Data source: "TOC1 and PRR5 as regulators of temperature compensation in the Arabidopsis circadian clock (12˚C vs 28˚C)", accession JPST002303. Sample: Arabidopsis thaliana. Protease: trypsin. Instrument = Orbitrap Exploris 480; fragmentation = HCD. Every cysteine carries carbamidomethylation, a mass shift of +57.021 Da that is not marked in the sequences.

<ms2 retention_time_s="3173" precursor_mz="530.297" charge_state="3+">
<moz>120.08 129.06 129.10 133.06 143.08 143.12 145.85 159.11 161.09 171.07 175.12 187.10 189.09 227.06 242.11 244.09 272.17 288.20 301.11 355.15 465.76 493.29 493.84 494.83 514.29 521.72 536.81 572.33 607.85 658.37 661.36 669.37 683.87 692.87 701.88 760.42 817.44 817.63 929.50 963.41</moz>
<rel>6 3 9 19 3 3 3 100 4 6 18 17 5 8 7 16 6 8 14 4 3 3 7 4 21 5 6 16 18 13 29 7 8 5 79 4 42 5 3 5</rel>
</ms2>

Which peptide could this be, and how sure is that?
SVSTAASSLVQNLRR
Confidence: confident, 99%
Other possibilities: none

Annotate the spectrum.
mz,ion
159.11,a2
701.88,y13²⁺
175.12,y1
607.85,y11²⁺
187.10,b2
572.33,y10²⁺
658.37,y12²⁺
669.37,y5-NH3
536.81,y9²⁺
171.07,int ST-H2O
692.87,y13-H2O²⁺
189.09,int ST
161.09,int ST-CO
493.29,y8²⁺
143.08,int AA
Likely also present: DQGVFPEIR (2+, m/z 530.77): b2 244.09, y2 288.20, b3 301.11, y4 514.29, y5 661.36, y6 760.42, y7 817.44